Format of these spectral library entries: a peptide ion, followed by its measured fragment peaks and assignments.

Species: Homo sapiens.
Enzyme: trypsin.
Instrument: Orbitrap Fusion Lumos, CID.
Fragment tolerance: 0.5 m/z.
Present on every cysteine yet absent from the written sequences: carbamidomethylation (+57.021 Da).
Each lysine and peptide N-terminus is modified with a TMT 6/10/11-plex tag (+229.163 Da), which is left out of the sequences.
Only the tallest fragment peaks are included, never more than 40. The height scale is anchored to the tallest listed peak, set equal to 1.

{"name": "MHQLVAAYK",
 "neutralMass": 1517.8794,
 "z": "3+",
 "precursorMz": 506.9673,
 "mz": [230.15,313.70,315.32,343.24,356.27,370.22,376.29,390.64,405.86,419.78,451.34,455.31,472.03,474.53,476.82,485.74,489.27,490.86,495.27,497.51,498.34,501.06,515.80,539.39,558.40,563.29,572.41,610.42,611.33,670.45,681.44,682.48,739.45,780.51,783.58,854.54,855.53,856.58,857.54,858.54],
 "h": [0.09,0.19,0.04,0.08,0.10,0.56,0.42,0.04,0.19,1.00,0.11,0.94,0.04,0.04,0.05,0.10,0.13,0.89,0.05,0.04,0.08,0.26,0.07,0.56,0.08,0.08,0.20,0.36,0.04,0.16,0.60,0.07,0.05,0.11,0.05,0.07,0.10,0.06,0.08,0.08],
 "label": ["","b3²⁺","","","","b4²⁺","y1","","","b5²⁺","","b6²⁺","","","","","","b7²⁺","","","b2","prec-H2O³⁺","","y2","","","b8²⁺","y3","y3 13C","","y4","y4 13C","b4","y5","","","","","",""]}
Est. probability: 99%